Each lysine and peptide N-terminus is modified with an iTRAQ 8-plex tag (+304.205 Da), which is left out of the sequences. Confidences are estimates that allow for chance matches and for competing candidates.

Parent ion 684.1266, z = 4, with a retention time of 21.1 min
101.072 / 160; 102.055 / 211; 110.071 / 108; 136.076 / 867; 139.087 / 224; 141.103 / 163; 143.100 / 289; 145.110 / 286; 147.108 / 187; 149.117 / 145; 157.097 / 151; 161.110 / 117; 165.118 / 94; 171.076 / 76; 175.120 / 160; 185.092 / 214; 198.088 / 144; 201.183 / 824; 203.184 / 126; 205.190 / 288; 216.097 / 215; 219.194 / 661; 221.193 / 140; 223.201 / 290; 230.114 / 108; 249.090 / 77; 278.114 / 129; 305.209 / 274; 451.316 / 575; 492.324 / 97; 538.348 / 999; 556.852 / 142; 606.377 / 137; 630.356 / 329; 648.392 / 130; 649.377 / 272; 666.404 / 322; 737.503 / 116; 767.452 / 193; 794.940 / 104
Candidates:
- KFVEVM(ox)TEYNTTQSK (0.99)
PTMs: oxidation on M6
Precursor mass error: -1.8 ppm
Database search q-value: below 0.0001
Source protein: Syntaxin-1B (A0A3Q1HTA1)
Position in protein: 128-142
Residues whose order the peaks leave open: F2-V3, M6-E8, Y9-T11
Labelled peaks:
* 101.072 = imm. Q
* 102.055 = imm. E
* 136.076 = imm. Y
* 305.209 = tag ion
* 451.316 = y1
* 492.324 = b3²⁺
* 538.348 = y2
* 556.852 = b4²⁺
* 606.377 = b5²⁺
* 648.392 = y3-H2O
* 649.377 = y3-NH3
* 666.404 = y3
* 737.503 = b1
* 767.452 = y4
* 794.940 = b8²⁺

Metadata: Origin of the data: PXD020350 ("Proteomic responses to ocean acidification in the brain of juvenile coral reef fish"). Sample organism: Acanthochromis polyacanthus. Digest: trypsin. Which instrument? Q Exactive HF.